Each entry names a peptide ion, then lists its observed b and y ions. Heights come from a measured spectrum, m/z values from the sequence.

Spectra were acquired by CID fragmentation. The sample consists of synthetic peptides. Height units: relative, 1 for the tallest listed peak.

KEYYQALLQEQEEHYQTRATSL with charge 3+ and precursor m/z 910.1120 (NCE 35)
258.14; I=0.01 "b2"
421.21; I=0.06 "b3"
538.78; I=0.13 "y9++"
547.32; I=0.10 "y5"
584.27; I=0.07 "b4"
603.30; I=0.06 "y10++"
633.82; I=0.02 "b10++"
648.37; I=0.20 "y6"
667.82; I=0.05 "y11++"
697.85; I=0.01 "b11++"
712.33; I=0.06 "b5"
731.85; I=0.10 "y12++"
762.37; I=0.03 "b12++"
776.43; I=0.34 "y7"
783.37; I=0.11 "b6"
796.37; I=0.13 "y13++"
826.89; I=0.04 "b13++"
860.40; I=0.18 "y14++"
895.42; I=0.16 "b14++"
896.45; I=0.20 "b7"
916.94; I=0.11 "y15++"
939.49; I=0.52 "y8"
973.48; I=0.45 "y16++"
976.95; I=0.14 "b15++"
1009.54; I=0.84 "b8"
1040.98; I=0.15 "b16++"
1073.03; I=0.30 "y18++"
1076.55; I=0.30 "y9"
1091.51; I=0.05 "b17++"
1137.59; I=0.11 "b9"
1154.56; I=0.62 "y19++"
1169.56; I=0.07 "b18++"
1205.08; I=0.03 "b19++"
1205.59; I=0.18 "y10"
1236.10; I=1.00 "y20++"
1255.60; I=0.02 "b20++"
1266.64; I=0.07 "b10"
1300.62; I=0.91 "y21++"
1334.63; I=0.10 "y11"
1394.70; I=0.03 "b11"
1462.69; I=0.05 "y12"
1523.74; I=0.04 "b12"
1591.73; I=0.05 "y13"
1652.78; I=0.05 "b13"
1719.79; I=0.04 "y14"
1832.88; I=0.02 "y15"

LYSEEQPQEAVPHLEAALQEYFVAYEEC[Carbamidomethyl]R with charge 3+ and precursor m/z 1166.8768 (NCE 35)
464.19; I=0.03 "y3"
593.23; I=0.08 "y4"
622.27; I=0.02 "b5"
750.33; I=0.07 "b6"
756.30; I=0.21 "y5"
827.34; I=0.34 "y6"
911.44; I=0.02 "b16++"
926.40; I=0.20 "y7"
946.95; I=0.02 "b17++"
975.44; I=0.01 "b8"
995.96; I=0.01 "y16++"
1003.50; I=0.07 "b18++"
1064.49; I=0.07 "y17++"
1067.53; I=0.08 "b19++"
1073.47; I=0.21 "y8"
1104.48; I=0.06 "b9"
1113.02; I=0.62 "y18++"
1132.05; I=0.11 "b20++"
1175.52; I=0.02 "b10"
1198.07; I=0.07 "y20++"
1213.58; I=0.08 "b21++"
1236.54; I=0.18 "y9"
1262.59; I=0.06 "y21++"
1274.59; I=0.16 "b11"
1287.11; I=0.11 "b22++"
1326.62; I=0.02 "y22++"
1336.65; I=0.16 "b23++"
1365.58; I=0.18 "y10"
1372.17; I=0.13 "b24++"
1375.15; I=1.00 "y23++"
1439.18; I=0.06 "y24++"
1453.70; I=0.08 "b25++"
1493.64; I=0.13 "y11"
1503.70; I=0.07 "y25++"
1508.70; I=0.01 "b13"
1518.22; I=0.04 "b26++"
1582.74; I=0.03 "b27++"
1606.72; I=0.06 "y12"
1611.74; I=0.11 "y27++"
1662.76; I=0.01 "b28++"
1677.76; I=0.05 "y13"
1748.79; I=0.03 "y14"
1750.83; I=0.01 "b15"
1877.84; I=0.02 "y15"

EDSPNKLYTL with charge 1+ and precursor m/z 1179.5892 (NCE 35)
637.39; I=0.06 "y5"
671.30; I=0.06 "b6"
751.43; I=0.03 "y6"
784.38; I=0.25 "b7"
848.49; I=0.13 "y7"
935.52; I=1.00 "y8"
947.45; I=0.44 "b8"
1048.49; I=0.30 "b9"
1050.55; I=0.06 "y9"

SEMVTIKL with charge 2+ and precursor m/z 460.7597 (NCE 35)
132.10; I=0.03 "y1"
217.08; I=0.51 "b2"
260.20; I=0.25 "y2"
348.12; I=0.23 "b3"
352.72; I=0.08 "y6++"
373.28; I=0.10 "y3"
395.21; I=0.52 "b7++"
417.24; I=0.02 "y7++"
447.19; I=0.33 "b4"
474.33; I=0.44 "y4"
548.24; I=0.07 "b5"
573.40; I=0.40 "y5"
661.32; I=0.45 "b6"
704.44; I=1.00 "y6"
789.42; I=0.30 "b7"

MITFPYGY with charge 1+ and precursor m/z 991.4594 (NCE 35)
402.17; I=0.02 "y3"
493.25; I=0.02 "b4"
499.22; I=1.00 "y4"
590.30; I=0.01 "b5"
646.29; I=0.21 "y5"
747.33; I=0.14 "y6"
753.36; I=0.06 "b6"
810.39; I=0.20 "b7"

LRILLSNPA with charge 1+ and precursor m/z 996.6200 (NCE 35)
383.28; I=0.06 "b3"
388.18; I=0.02 "y4"
496.36; I=0.07 "b4"
501.27; I=0.03 "y5"
609.44; I=0.18 "b5"
614.35; I=0.05 "y6"
696.48; I=0.15 "b6"
727.43; I=0.02 "y7"
810.52; I=0.95 "b7"
883.54; I=0.08 "y8"
907.57; I=1.00 "b8"

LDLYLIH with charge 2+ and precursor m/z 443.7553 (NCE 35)
156.08; I=0.05 "y1"
229.12; I=0.44 "b2"
269.16; I=0.10 "y2"
329.70; I=0.12 "y5++"
342.20; I=0.24 "b3"
382.24; I=0.37 "y3"
387.21; I=0.10 "y6++"
505.27; I=0.07 "b4"
545.31; I=0.38 "y4"
618.35; I=0.05 "b5"
658.39; I=1.00 "y5"
731.43; I=0.03 "b6"
773.42; I=0.13 "y6"

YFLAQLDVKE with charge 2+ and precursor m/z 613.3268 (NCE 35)
276.16; I=0.27 "y2"
311.14; I=0.44 "b2"
375.22; I=0.16 "y3"
424.22; I=0.22 "b3"
458.26; I=0.07 "y8++"
490.25; I=0.18 "y4"
495.26; I=0.13 "b4"
531.80; I=0.03 "y9++"
539.80; I=0.06 "b9++"
603.33; I=0.16 "y5"
623.32; I=0.09 "b5"
731.39; I=0.28 "y6"
736.40; I=0.19 "b6"
802.43; I=0.63 "y7"
851.43; I=0.21 "b7"
915.51; I=1.00 "y8"
950.50; I=0.64 "b8"
1062.58; I=0.04 "y9"
1078.59; I=0.14 "b9"

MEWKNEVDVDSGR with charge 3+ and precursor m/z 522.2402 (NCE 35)
175.12; I=0.04 "y1"
232.14; I=0.01 "y2"
261.09; I=0.23 "b2"
267.14; I=0.03 "y5++"
288.14; I=0.02 "b4++"
319.17; I=0.13 "y3"
324.65; I=0.03 "y6++"
374.19; I=0.03 "y7++"
409.68; I=0.12 "b6++"
434.20; I=0.40 "y4"
447.17; I=0.07 "b3"
459.21; I=0.31 "b7++"
495.73; I=0.06 "y9++"
533.27; I=0.18 "y5"
559.78; I=0.07 "y10++"
566.26; I=0.15 "b9++"
575.26; I=0.03 "b4"
623.77; I=0.08 "b10++"
648.29; I=0.57 "y6"
652.82; I=1.00 "y11++"
667.29; I=0.03 "b11++"
689.31; I=0.10 "b5"
695.80; I=0.04 "b12++"
717.34; I=0.31 "y12++"
747.36; I=0.04 "y7"
818.35; I=0.12 "b6"
917.42; I=0.06 "b7"
990.45; I=0.02 "y9"
1032.45; I=0.05 "b8"